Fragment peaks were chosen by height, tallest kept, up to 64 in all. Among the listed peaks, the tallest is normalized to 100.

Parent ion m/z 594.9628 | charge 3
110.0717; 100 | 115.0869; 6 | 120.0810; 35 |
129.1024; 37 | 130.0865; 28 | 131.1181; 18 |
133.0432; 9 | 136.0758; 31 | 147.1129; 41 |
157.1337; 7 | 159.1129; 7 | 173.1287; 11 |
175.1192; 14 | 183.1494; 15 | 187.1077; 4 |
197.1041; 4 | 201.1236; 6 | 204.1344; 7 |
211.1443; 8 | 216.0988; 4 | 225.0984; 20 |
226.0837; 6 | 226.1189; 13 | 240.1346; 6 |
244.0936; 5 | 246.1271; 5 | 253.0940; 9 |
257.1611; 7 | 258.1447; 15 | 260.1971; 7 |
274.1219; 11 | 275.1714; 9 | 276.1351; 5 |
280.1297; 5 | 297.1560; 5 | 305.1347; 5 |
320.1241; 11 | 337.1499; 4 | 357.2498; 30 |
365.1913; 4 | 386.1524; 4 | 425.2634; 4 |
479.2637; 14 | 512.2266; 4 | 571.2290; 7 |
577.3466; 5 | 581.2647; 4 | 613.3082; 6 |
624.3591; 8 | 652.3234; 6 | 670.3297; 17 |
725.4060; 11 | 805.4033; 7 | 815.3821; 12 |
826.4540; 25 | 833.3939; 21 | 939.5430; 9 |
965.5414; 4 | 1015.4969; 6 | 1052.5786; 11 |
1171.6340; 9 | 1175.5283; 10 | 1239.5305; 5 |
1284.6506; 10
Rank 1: IC[Carbamidomethyl]PQC[Carbamidomethyl]NAITTAQHLR
Reliability: confident
Modifications: carbamidomethylation on C2 and carbamidomethylation on C5
Calculated mass: 1781.8665 Da
Mass error: +0.0 ppm
Backbone bonds with an ion: 8 of 14
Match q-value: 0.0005
Measured neutral mass: 1781.867 Da
Residues whose order the peaks leave open: I1-C2, P3-Q4, C5-A7, A11-Q12, H13-L14
Ions assigned:
| m/z | ion |
|---|---|
| 175.1192 | y1+ |
| 425.2634 | y3+ |
| 624.3591 | y5+ |
| 725.4060 | y6+ |
| 826.4540 | y7+ |
| 939.5430 | y8+ |
| 1284.6506 | y11+ |
| 274.1219 | b2+ |
| 246.1271 | a2+ |
| 386.1524 | internal C[Carbamidomethyl]PQ |
| 571.2290 | internal PQC[Carbamidomethyl]NA |
| 110.0717 | immonium H |
| 133.0432 | immonium C(cam) |

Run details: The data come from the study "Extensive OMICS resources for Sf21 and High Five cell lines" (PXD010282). Species in the dataset: Spodoptera frugiperda and Trichoplusia ni. Sample details: strain: Sf21; material: cells; extract: tryptic peptides, high pH reversed-phase prefractionated; method: MaxQuant Andromeda peak list, HCD FTMS. Proteins were cut into peptides with trypsin. The peak lists were processed by MaxQuant, which moves fragments of known charge to their 1+ m/z.